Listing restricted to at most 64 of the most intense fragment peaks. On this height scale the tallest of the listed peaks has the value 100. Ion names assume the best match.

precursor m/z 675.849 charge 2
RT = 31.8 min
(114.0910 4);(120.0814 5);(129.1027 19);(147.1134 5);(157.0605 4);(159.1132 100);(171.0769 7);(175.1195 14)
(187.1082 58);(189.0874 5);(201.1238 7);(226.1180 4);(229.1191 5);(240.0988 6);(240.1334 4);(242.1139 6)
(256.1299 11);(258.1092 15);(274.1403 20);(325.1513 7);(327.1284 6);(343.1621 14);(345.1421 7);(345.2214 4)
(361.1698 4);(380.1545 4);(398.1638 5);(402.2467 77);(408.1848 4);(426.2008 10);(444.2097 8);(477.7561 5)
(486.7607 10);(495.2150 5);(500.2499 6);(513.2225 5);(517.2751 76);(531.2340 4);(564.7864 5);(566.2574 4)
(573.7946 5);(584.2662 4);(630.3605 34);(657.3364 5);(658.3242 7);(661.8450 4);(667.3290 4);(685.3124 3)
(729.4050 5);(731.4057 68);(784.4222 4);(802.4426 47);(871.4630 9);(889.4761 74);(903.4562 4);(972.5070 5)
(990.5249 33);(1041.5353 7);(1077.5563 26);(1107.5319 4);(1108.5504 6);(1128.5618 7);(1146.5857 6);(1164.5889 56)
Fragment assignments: a2 = 159.11 | y4 = 402.25 | y5 = 517.28 | y9 = 889.48 | y7 = 731.41 | b2 = 187.11 | y12 = 1164.59 | y8 = 802.44 | y6 = 630.36 | y10 = 990.52 | y11 = 1077.56 | b3 = 274.14 | y1 = 175.12 | b4-18 = 343.16 | b3-18 = 256.13 | y10-18(2+) = 486.76 | y9-18 = 871.46 | b5-18 = 444.21 | internal IN[Deamidated]-28 = 201.12 | internal ST-18 = 171.08 | y12-18 = 1146.59 | y5-17 = 500.25 | y12-18(2+) = 573.79 | internal ST = 189.09 | y10-18 = 972.51 | internal IN[Deamidated] = 229.12 | y3 = 345.22 | b4 = 361.17 | p-17(2+) = 667.33
Possible identities:
#1 SVSSTSATIN[Deamidated]GGLR, probability 0.99
Chemical formula: C54H95N17O23 | Theoretical neutral mass: 1349.6787 Da | Intensity explained: 80% | Species: Homo sapiens | Observed mass: 1349.683 Da

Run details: The origin of the sample is Homo sapiens. Fragmentation = HCD.